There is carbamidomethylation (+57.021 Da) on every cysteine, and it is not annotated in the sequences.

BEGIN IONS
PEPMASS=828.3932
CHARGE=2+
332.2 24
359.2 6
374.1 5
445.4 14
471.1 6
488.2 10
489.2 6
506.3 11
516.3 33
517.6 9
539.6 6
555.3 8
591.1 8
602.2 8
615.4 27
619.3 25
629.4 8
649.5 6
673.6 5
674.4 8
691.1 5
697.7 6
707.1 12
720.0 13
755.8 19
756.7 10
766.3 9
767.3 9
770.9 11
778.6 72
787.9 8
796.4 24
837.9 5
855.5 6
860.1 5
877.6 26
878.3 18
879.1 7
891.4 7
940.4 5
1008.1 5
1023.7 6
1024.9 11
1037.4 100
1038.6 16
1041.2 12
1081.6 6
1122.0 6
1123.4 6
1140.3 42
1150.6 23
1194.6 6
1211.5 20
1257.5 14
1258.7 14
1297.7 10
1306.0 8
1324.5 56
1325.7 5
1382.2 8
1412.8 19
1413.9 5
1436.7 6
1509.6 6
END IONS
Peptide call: DQDM(ox)ICVYVAIGQK
Probability correct: 99%
Lower-ranked matches: none found
Theoretical neutral mass: 1654.7695 Da | Precursor mass error: +1.4 ppm | Share of listed intensity explained: 67% | Source protein: ATP synthase subunit alpha (atpA, P37808) | Neutral mass: 1654.772 Da
Ion assignments: 332.2: y3, 445.4: y4, 516.3: y5, 615.4: y6, 778.6: y7, 877.6: y8, 1037.4: y9, 1150.6: y10, 1297.7: y11, 649.5: y11++, 1412.8: y12, 707.1: y12++, 770.9: y13++, 359.2: b3, 506.3: b4, 619.3: b5, 1041.2: b8, 1140.3: b9, 1211.5: b10, 1324.5: b11, 1509.6: b13, 488.2: b4-H2O, 602.2: b5-NH3, 1123.4: b9-NH3, 1194.6: b10-NH3, 591.1: a5, 1038.6: y9 isotope, 1325.7: b11 isotope, 1413.9: y12 isotope

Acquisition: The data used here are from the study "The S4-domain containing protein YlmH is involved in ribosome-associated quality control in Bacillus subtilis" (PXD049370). Sample origin: Bacillus subtilis subsp. subtilis str. 168. Sample conditions: strain: 168; material: cells; medium: LB; extract: anti-FLAG affinity pull-down, in-gel tryptic digest. Proteins were digested with trypsin. Measurements were performed with Q Exactive Plus as the instrument. Fragment masses are of low resolution, good to about 0.5 m/z.